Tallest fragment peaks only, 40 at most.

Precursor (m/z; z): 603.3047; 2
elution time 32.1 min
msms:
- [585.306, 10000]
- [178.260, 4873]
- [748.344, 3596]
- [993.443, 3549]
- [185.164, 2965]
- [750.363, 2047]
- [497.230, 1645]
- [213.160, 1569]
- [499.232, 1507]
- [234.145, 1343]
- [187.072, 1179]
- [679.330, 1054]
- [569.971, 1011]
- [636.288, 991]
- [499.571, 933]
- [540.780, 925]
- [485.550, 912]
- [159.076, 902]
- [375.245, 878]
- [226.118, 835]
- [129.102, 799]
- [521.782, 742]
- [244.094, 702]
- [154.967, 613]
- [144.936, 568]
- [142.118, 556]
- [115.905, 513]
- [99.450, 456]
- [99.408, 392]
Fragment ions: 234.145 y2+ +SK, 679.330 y6+, 750.363 y7+ +A, 993.443 y9+ +NE, 497.230 y9++, 213.160 b2+ +IV, 129.102 y1-H2O+, 185.164 a2+
Putative peptide: IVNEASDKDSK
Confidence in the match: 90%
Other candidates: none
PTMs: none | Chemical formula: C49H84N14O21 | Error: +1.1 ppm | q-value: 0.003 | Measured neutral mass: 1204.595 Da | Order not fixed by the main ion series: I1-V2, N3-E4, S6-D9, S10-K11

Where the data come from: Protease: trypsin. Acquired with HCD fragmentation.